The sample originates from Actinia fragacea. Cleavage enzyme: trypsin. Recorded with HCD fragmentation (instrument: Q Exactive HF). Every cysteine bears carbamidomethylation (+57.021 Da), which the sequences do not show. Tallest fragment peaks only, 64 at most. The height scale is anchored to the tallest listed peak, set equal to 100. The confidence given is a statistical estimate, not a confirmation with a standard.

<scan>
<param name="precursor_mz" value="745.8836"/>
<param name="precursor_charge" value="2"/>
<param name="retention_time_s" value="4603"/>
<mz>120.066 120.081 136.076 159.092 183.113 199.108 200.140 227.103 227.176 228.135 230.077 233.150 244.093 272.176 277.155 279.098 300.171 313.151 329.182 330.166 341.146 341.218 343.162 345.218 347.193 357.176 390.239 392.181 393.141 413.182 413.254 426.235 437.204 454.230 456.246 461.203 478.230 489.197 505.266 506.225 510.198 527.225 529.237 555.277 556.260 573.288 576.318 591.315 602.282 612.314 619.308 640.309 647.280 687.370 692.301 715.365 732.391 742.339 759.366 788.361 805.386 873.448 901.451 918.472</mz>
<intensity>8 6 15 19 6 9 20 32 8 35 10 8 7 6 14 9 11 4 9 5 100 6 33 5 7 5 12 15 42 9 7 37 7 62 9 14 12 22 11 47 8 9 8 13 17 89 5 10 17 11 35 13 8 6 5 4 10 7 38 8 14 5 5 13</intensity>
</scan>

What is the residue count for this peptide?
It has 12 residues.

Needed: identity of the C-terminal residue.
T (threonine).

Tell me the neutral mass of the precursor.
First m/z − 1.00728, then × 2: 1489.753 Da.

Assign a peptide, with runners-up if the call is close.
INDYLLWPENLT
How sure: confident, 98%

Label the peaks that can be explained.
int PEN (341.15); y5 (573.29); int PENL (454.23); b4 (506.23); int NDY (393.14); y6 (759.37); b2 (228.14); b5 (619.31); b3 (343.16); int PE (227.10); b4-NH3 (489.20); a2 (200.14); imm W (159.09); y5-NH3 (556.26); b5-NH3 (602.28); imm Y (136.08); int DYL (392.18); int YL (277.16); b7 (918.47); y5-H2O (555.28); a4 (478.23); int YLL (390.24); int DYLL (505.27); int LW (300.17); int ND (230.08); a5 (591.32); b6 (732.39); int WPEN (527.23); int PE-CO (199.11); int WPE (413.18); int DY (279.10); y3-H2O (329.18); int LL (227.18); y2 (233.15); y1 (120.07); y3 (347.19); y6-NH3 (742.34); int EN (244.09); int LLW (413.25); int LW-CO (272.18); b7-NH3 (901.45); int ENL (357.18); int YLLW (576.32); y3-NH3 (330.17); b6-NH3 (715.37)

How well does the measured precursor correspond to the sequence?
m/z (calc) = 745.8799; error = +4.9 ppm.

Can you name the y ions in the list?
y1, y2, y3, y5 and y6.

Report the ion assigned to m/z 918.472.
The peak at m/z 918.472 is the ion b7, which here means the first 7 residues (INDYLLW), charge 1+.

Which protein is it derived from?
Elongation factor 1-gamma (LOC116295945, A0A6P8HTP2, Actinia tenebrosa), residues 395 to 406.